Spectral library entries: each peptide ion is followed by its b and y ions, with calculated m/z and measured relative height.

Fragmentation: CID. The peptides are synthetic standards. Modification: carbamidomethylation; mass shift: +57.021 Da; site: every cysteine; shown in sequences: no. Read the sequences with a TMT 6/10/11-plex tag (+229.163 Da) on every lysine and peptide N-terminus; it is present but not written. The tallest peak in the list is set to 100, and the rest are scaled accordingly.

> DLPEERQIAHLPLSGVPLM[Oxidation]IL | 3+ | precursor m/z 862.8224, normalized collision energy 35
345.197: 2 "b1"
392.221: 2 "y3"
458.281: 1 "b2"
602.358: 16 "y5"
605.835: 1 "b8^2"
641.354: 3 "b9^2"
653.384: 2 "y12^2"
684.377: 3 "b4"
688.902: 1 "y13^2"
701.427: 2 "y6"
709.883: 16 "b10^2"
745.444: 2 "y14^2"
758.448: 2 "y7"
766.425: 36 "b11^2"
813.419: 2 "b5"
814.952: 2 "b12^2"
845.480: 2 "y8"
871.494: 3 "b13^2"
915.010: 3 "b14^2"
943.520: 11 "b15^2"
952.045: 3 "y17^2"
993.055: 100 "b16^2"
1055.617: 8 "y10"
1098.123: 7 "b18^2"
1121.635: 1 "y20^2"
1168.701: 2 "y11"
1171.641: 5 "b19^2"

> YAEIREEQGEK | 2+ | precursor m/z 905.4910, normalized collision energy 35
376.276: 60 "y1"
393.234: 28 "b1"
464.271: 23 "b2"
474.745: 2 "y6^2"
496.274: 2 "b6^2"
505.318: 12 "y2"
552.796: 7 "y7^2"
560.795: 4 "b7^2"
562.340: 33 "y3"
593.313: 93 "b3"
609.338: 100 "y8^2"
624.825: 4 "b8^2"
653.335: 7 "b9^2"
673.859: 37 "y9^2"
690.398: 55 "y4"
706.397: 27 "b4"
709.378: 16 "y10^2"
717.857: 37 "b10^2"
819.441: 65 "y5"
862.498: 33 "b5"
948.484: 38 "y6"
991.541: 35 "b6"
1104.585: 20 "y7"
1120.584: 71 "b7"
1217.669: 66 "y8"
1248.642: 19 "b8"
1305.664: 11 "b9"
1346.711: 14 "y9"
1417.748: 25 "y10"
1434.706: 62 "b10"

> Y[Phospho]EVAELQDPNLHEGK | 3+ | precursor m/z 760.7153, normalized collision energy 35
350.203: 9 "y4^2"
376.276: 16 "y1"
406.745: 5 "y5^2"
433.297: 24 "y2"
463.766: 4 "y6^2"
473.200: 44 "b1"
512.293: 100 "y7^2"
562.340: 29 "y3"
569.806: 4 "y8^2"
602.242: 4 "b2"
633.836: 3 "y9^2"
690.378: 12 "y10^2"
699.399: 28 "y4"
701.311: 12 "b3"
772.348: 7 "b4"
790.418: 5 "y12^2"
812.483: 6 "y5"
839.952: 3 "y13^2"
859.903: 12 "b12^2"
901.391: 16 "b5"
904.473: 4 "y14^2"
924.424: 11 "b13^2"
926.526: 2 "y6"
1014.475: 11 "b6"
1023.578: 8 "y7"
1138.605: 4 "y8"
1142.533: 9 "b7"
1257.560: 57 "b8"
1266.664: 1 "y9"
1581.740: 2 "b11"

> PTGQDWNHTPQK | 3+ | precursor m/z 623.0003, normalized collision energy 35
301.197: 3 "y3^2"
351.721: 1 "y4^2"
376.276: 8 "y1"
420.250: 4 "y5^2"
428.271: 1 "b2"
504.334: 4 "y2"
570.312: 13 "y7^2"
583.283: 18 "b8^2"
601.387: 100 "y3"
613.351: 4 "b4"
633.807: 45 "b9^2"
702.435: 13 "y4"
728.378: 35 "b5"
746.363: 1 "b11^2"
839.494: 4 "y5"
914.457: 4 "b6"
1028.500: 15 "b7"

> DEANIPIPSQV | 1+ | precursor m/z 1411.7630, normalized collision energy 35
430.230: 4 "y4"
474.240: 9 "b2"
545.277: 8 "b3"
640.366: 6 "y6"
659.320: 69 "b4"
753.451: 2 "y7"
772.404: 100 "b5"
869.457: 22 "b6"
982.541: 83 "b7"
1166.625: 4 "b9"
1294.684: 10 "b10"

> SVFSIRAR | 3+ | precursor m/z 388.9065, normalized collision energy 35
175.119: 27 "y1"
201.632: 5 "y3^2"
246.156: 23 "y2"
258.174: 10 "y4^2"
301.690: 11 "y5^2"
317.202: 20 "b1"
375.224: 59 "y6^2"
402.257: 7 "y3"
416.271: 100 "b2"
424.759: 11 "y7^2"
460.282: 60 "b6^2"
495.800: 36 "b7^2"
515.341: 3 "y4"
563.339: 39 "b3"
602.373: 6 "y5"
650.371: 29 "b4"
749.442: 2 "y6"
763.455: 3 "b5"

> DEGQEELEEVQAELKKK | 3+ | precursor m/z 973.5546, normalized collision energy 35
345.197: 45 "b1"
376.276: 63 "y1"
474.240: 18 "b2"
531.261: 5 "b3"
545.899: 8 "y3^2"
602.441: 21 "y4^2"
659.320: 11 "b4"
666.963: 13 "y5^2"
702.481: 18 "y6^2"
733.534: 32 "y2"
766.511: 16 "y7^2"
788.362: 21 "b5"
816.045: 34 "y8^2"
880.566: 24 "y9^2"
917.405: 50 "b6"
945.087: 100 "y10^2"
1001.629: 11 "y11^2"
1030.489: 16 "b7"
1066.151: 13 "y12^2"
1090.792: 11 "y3"
1093.565: 26 "b15^2"
1130.672: 16 "y13^2"
1159.532: 21 "b8"
1194.701: 8 "y14^2"
1203.876: 13 "y4"
1223.212: 37 "y15^2"
1272.194: 18 "b16^2"
1287.733: 68 "y16^2"
1288.574: 32 "b9"
1332.918: 11 "y5"
1387.643: 8 "b10"
1403.955: 5 "y6"
1515.701: 5 "b11"
1532.014: 5 "y7"
1586.738: 5 "b12"
1715.781: 8 "b13"

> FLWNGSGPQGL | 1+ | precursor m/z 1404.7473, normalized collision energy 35
414.235: 2 "y4"
471.256: 4 "y5"
490.323: 27 "b2"
558.288: 2 "y6"
615.310: 6 "y7"
676.402: 47 "b3"
729.353: 7 "y8"
790.445: 83 "b4"
847.466: 40 "b5"
915.432: 18 "y9"
934.498: 75 "b6"
991.520: 90 "b7"
1028.516: 12 "y10"
1088.573: 9 "b8"
1216.631: 100 "b9"
1273.653: 87 "b10"

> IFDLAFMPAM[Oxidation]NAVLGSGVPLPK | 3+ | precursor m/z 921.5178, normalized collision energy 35
376.276: 3 "y1"
473.328: 16 "y2"
490.323: 1 "b2"
586.413: 1 "y3"
683.465: 100 "y4"
718.434: 2 "b4"
764.442: 1 "y13^2"
782.534: 7 "y5"
789.471: 5 "b5"
839.555: 7 "y6"
848.487: 5 "y15^2"
936.539: 7 "b6"
983.609: 3 "y8"
1023.060: 1 "y18^2"
1067.580: 40 "b7"
1096.693: 1 "y9"
1137.115: 2 "y20^2"
1195.761: 1 "y10"
1266.798: 1 "y11"
1666.853: 2 "b13"

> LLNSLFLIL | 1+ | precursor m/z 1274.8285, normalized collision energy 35
456.338: 2 "b2"
570.381: 4 "b3"
657.413: 6 "b4"
770.497: 17 "b5"
917.566: 39 "b6"
1030.650: 77 "b7"
1143.734: 100 "b8"